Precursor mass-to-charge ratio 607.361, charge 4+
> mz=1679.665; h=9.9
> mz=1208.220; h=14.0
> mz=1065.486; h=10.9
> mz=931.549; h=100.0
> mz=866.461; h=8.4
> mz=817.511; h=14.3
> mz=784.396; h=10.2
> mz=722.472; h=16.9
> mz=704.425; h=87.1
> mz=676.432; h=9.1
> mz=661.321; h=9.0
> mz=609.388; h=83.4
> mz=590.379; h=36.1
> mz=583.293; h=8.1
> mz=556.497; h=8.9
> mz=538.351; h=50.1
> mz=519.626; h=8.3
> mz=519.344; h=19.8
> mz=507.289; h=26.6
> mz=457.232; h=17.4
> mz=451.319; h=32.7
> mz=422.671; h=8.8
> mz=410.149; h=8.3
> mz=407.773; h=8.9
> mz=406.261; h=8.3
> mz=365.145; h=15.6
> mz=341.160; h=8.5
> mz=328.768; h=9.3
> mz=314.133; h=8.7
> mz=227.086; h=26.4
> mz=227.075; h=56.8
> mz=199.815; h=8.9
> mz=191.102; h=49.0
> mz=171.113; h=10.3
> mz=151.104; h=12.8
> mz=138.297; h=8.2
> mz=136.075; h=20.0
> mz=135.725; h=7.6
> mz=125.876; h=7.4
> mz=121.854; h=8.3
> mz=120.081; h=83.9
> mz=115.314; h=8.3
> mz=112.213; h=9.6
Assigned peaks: 451.319 y1 +K(tmtpro), 538.351 y2 +S, 609.388 y3 +A, 722.472 y4 +I, 406.261 b1 +(tmtpro)-T, 519.344 b2 +L, 590.379 b3 +A, 704.425 b4 +N, 817.511 b5 +L, 931.549 b6 +N, 676.432 a4, 314.133 internal PES, 661.321 internal PESSLF, 120.081 F immonium
Sequences that fit:
#1 (tmtpro)-TLANLNPESSLFIIASK(tmtpro) | 99%
Elemental formula: C98[13C]14H186N22[15N]4O32; Calculated monoisotopic mass: 2425.4078 Da; Matched intensity: 57%; Bond coverage: 10 of 16; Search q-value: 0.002; Taxon: Rattus norvegicus

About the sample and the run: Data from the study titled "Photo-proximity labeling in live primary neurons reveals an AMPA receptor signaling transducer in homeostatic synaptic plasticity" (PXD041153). Origin (species): Rattus norvegicus. Recorded for this sample: material: primary neurons. Proteins were digested with trypsin. The instrument used was Orbitrap Exploris 480. Fragments with a clear isotope pattern were recalculated as singly charged ions.